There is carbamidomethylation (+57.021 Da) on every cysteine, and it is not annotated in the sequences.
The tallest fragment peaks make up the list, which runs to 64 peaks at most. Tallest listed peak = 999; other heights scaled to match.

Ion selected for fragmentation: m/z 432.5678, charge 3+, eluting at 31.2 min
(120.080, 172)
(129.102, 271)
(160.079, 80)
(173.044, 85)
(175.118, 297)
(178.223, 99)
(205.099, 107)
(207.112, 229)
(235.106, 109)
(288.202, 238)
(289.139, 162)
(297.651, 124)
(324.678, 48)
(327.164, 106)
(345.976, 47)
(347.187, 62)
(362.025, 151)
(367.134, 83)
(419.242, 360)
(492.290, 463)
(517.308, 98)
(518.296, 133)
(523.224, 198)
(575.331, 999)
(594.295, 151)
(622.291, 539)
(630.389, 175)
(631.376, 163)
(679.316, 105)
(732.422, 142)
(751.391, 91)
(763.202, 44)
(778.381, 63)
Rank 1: GVGHGDVVGVMLR 99%
Modifications: none
Chemical formula: C55H94N18O16S
Precursor error: -0.0 ppm
Intensity explained: 52%
From protein: Fatty-acid-CoA ligase FadD6 (fadD6, I7GER0)
Neutral mass: 1294.682 Da
Ion assignments: 129.102 [a2+], 175.118 [y1+], 288.202 [y2+], 367.134 [int. GHGD], 419.242 [y3+], 523.224 [b6+], 575.331 [y5+], 594.295 [a7+], 622.291 [b7+], 778.381 [b9+]

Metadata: The sample originates from Mycolicibacterium smegmatis. Conditions of this sample: material: cells; genotype: ApeB-FLAG; treatment: anhydrotetracycline induction; dose: 10 ng/mL anhydrotetracycline; time: stationary phase (24 h); medium: Middlebrook 7H9 with 0.2% glycerol and 0.05% Tween 80; extract: anti-FLAG immunoprecipitation eluate. The peptides come from proteins digested with trypsin. The fragmentation method was HCD, and the measurements were made on Orbitrap Fusion Lumos.